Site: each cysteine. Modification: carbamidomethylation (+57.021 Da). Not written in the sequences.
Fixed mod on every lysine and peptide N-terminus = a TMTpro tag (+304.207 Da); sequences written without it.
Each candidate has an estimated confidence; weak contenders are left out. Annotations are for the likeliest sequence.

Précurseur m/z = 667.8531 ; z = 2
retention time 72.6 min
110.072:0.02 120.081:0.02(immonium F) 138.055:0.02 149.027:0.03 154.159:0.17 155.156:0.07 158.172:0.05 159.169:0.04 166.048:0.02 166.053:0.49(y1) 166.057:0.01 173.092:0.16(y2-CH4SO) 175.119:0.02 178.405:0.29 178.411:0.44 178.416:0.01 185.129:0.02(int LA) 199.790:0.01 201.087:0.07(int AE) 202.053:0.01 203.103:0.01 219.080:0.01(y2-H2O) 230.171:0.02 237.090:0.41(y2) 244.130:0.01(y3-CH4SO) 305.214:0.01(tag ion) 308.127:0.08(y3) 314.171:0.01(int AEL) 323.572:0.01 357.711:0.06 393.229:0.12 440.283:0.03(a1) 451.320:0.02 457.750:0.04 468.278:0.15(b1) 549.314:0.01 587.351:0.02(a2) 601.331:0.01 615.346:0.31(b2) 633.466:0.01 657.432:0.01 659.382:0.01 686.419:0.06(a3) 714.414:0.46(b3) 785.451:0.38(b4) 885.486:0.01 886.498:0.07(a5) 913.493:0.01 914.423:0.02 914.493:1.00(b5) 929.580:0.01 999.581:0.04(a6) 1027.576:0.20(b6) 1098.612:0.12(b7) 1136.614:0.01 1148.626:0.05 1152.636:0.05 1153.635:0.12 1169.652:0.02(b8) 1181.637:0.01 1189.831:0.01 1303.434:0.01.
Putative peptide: YFVAELAAM[Oxidation] (confidence 99%)
PTMs: oxidation on M9; Chemical formula: C56[13C]7H96N10[15N]2O17S; Calculated mass: 1333.6913 Da; Explained intensity: 69%; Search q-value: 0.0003; Protein: DNA-directed RNA polymerase I subunit RPA2 (POLR1B, Q9H9Y6); Position in protein: 1118-1126; Species: Homo sapiens; Neutral mass: 1333.692 Da; Order not fixed by the main ion series: none

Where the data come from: This sample is of Homo sapiens origin. Sample details: strain: HCT116; material: cell lysate; extract: soluble fraction after 48-58 °C heat gradient; multiplexed treatments: water control, O-acetyl-ADP-ribose, ADP-ribose, nicotinamide, NAD, AMP (1 mM each). enzyme=trypsin. Mass spectrometer: Orbitrap Fusion Lumos. Fragmentation method: HCD.